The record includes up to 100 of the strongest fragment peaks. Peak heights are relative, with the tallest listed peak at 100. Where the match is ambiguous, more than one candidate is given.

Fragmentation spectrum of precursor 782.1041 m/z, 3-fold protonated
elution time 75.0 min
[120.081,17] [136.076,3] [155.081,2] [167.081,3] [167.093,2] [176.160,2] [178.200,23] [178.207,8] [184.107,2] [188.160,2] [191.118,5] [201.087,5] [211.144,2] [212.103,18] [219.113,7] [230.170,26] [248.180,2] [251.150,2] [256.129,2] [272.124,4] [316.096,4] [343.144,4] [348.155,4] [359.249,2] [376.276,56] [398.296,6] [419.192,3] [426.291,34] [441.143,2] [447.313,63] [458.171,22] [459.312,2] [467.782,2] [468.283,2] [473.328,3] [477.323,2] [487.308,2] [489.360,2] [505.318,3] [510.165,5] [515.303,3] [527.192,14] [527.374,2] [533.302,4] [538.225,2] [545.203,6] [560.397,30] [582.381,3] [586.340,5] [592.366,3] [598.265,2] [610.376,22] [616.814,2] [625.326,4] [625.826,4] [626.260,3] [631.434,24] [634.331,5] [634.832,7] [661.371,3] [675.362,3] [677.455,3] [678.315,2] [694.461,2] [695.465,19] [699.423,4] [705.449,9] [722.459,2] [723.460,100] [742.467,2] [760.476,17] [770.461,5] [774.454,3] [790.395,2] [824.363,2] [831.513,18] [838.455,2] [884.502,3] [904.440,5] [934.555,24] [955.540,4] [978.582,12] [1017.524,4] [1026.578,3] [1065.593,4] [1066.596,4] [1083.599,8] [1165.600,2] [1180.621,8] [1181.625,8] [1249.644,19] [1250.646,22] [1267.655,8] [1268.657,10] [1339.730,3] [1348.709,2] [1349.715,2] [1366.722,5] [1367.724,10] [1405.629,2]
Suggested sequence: [TMT6plex]-PVPSLPNMDSVFAEAIAK[TMT6plex] - almost certain, 99%
PTMs: a TMT 6/10/11-plex tag on the N-terminus and a TMT 6/10/11-plex tag on K18
Chemical formula: C101[13C]8H176N22[15N]2O30S
Backbone bonds with an ion: 14 of 17
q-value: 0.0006
Protein: Peroxisomal bifunctional enzyme (Ehhadh, Q9DBM2)
Protein's organism: Mus musculus
Neutral mass: 2343.290 Da
Order not fixed by the main ion series: P1-V2, P3-S4, P6-N7
Interpreted peaks: 120.081 [imm F], 184.107 [int. PN-CO], 191.118 [int. FA-CO], 201.087 [int. AE], 211.144 [int. LP], 212.103 [int. PN], 219.113 [int. FA], 230.170 [cleaved tag], 272.124 [int. AEA], 343.144 [int. PNM], 348.155 [int. FAE], 359.249 [y1-NH3], 376.276 [y1], 398.296 [a2], 419.192 [int. FAEA], 426.291 [b2], 447.313 [y2], 458.171 [int. PNMD], 545.203 [int. PNMDS], 560.397 [y3], 582.381 [a4], 592.366 [b4-H2O], 610.376 [b4], 631.434 [y4], 695.465 [a5], 705.449 [b5-H2O], 723.460 [b5], 742.467 [y5-H2O], 760.476 [y5], 831.513 [y6], 934.555 [b7], 978.582 [y7], 1065.593 [b8], 1066.596 [b8 13C], 1180.621 [b9], 1181.625 [b9 13C], 1249.644 [b10-H2O], 1250.646 [b10-H2O 13C], 1267.655 [b10], 1268.657 [b10 13C], 1348.709 [b11-H2O], 1349.715 [b11-H2O 13C], 1366.722 [b11]

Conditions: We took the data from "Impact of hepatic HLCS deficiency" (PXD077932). Sample species: Mus musculus. The sample: run type: fraction series; material: liver; genotype: Hlcs floxed; time: 24 h fasted; tmt mix: eGFP-injected control and iCre-injected Hlcs liver knockout; fraction: 11. The peptides result from digestion with trypsin. The instrument in this experiment was Orbitrap Fusion Lumos; ions were fragmented by HCD.